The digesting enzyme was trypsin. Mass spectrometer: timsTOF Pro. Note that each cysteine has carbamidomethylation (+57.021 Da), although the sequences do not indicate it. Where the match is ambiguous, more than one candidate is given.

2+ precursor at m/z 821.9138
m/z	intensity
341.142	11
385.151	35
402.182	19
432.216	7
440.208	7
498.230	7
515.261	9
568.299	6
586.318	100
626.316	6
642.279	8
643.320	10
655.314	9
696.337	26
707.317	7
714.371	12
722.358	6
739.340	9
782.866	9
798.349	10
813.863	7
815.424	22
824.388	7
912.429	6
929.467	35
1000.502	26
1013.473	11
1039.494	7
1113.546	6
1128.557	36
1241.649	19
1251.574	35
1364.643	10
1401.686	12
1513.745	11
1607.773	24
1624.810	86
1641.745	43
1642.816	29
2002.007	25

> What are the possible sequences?
QLCLQANTQPDQVK
Posterior probability: 99%

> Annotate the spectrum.
internal QPD: 341.14
b3-NH3: 385.15
b3: 402.18
b4-NH3: 498.23
b4: 515.26
y5-H2O: 568.30
y5: 586.32
b5: 643.32
b6-H2O: 696.34
b6: 714.37
y7: 815.42
b8-NH3: 912.43
b8: 929.47
y9: 1000.50
b9-H2O: 1039.49
y10: 1128.56
y11: 1241.65
b11-H2O: 1251.57
y12: 1401.69
p: 1642.82

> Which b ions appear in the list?
b3, b4, b5, b6 and b8.